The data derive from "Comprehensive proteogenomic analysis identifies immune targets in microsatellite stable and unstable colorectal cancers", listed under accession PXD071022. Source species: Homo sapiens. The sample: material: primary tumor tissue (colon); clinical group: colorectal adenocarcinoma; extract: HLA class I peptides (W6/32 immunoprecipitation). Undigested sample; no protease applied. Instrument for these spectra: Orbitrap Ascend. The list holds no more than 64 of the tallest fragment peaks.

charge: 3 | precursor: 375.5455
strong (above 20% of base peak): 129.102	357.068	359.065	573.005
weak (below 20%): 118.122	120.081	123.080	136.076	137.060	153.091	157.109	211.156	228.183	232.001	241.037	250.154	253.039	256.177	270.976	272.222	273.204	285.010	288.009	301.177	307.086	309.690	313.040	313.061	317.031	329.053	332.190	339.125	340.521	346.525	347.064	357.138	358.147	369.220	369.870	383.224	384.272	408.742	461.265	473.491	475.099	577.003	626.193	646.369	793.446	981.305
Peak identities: y3 332.190, b2 256.177, b3 384.272, b4^2 250.154, b5 646.369, b6 793.446, b7^2 461.265, b2-17^2 120.081, a2 228.183, precursor-17^3 369.870
Top candidate: RVKDFFKNA - 99%
Modified residues: none
Theoretical neutral mass: 1123.6138 Da
Bond coverage: 6 of 8
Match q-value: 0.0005
Organism: Homo sapiens
Neutral mass: 1123.615 Da